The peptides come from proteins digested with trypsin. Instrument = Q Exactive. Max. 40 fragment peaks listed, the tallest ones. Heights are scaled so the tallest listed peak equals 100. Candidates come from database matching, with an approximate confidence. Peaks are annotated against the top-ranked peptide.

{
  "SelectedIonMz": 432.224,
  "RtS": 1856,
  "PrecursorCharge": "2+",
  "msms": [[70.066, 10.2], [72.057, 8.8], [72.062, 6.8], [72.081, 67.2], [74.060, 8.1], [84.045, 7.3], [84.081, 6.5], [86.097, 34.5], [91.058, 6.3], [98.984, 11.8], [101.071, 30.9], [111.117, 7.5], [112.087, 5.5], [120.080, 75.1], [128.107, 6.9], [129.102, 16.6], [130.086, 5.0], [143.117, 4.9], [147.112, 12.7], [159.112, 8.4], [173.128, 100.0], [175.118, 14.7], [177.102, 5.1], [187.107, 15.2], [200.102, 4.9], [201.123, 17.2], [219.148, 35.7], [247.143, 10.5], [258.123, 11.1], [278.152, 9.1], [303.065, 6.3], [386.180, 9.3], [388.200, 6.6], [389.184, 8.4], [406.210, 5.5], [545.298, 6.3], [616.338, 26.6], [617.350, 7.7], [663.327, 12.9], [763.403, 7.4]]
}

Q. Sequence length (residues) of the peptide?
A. 7 amino acid residues.

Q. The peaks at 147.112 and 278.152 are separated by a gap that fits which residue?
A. A difference of 131.040 is observed; it matches methionine (M), residue mass 131.040.

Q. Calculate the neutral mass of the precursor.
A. In daltons, 862.433, from (m/z − 1.00728) × 2.

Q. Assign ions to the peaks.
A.
72.08 immonium V
74.06 a1
84.05 immonium Q-NH3
84.08 immonium K-NH3
101.07 immonium Q
129.10 y1-H2O
130.09 y1-NH3
147.11 y1
173.13 a2
201.12 b2
278.15 y2
386.18 int. AWQ
388.20 y3-H2O
389.18 y3-NH3
406.21 y3
663.33 y5

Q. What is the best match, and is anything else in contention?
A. TVAWQMK (secure)

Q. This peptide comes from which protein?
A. Alternative thymidylate synthase-like protein (NITMOv2_4862, A0A0K2GJU8), residues 462 to 468.

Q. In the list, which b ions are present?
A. b2.